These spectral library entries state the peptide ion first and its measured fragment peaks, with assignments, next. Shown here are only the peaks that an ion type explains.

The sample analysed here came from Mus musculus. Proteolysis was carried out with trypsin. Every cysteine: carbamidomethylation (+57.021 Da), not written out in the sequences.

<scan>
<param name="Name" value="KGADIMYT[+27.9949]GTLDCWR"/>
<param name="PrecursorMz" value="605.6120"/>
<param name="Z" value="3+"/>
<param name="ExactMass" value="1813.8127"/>
<moz>104.053 136.076 158.092 159.091 175.119 354.176 361.198 372.188 485.272 521.229 588.313 598.297 616.312 636.255 749.339 779.380 889.401 907.400 1018.444 1048.468</moz>
<y>20 100 7 9 27 9 8 12 23 43 8 10 53 66 30 17 11 17 11 10</y>
<assignment>"imm M" "imm Y" "y(1)-NH3" "imm W" "y(1)" "b(4)-H2O" "y(2)" "b(4)" "b(5)" "y(3)" "a(6)" "b(6)-H2O" "b(6)" "y(4)" "y(5)" "b(7)" "y(7)-H2O" "y(7)" "y(8)-H2O" "b(10)-H2O"</assignment>
</scan>
Estimated confidence: strong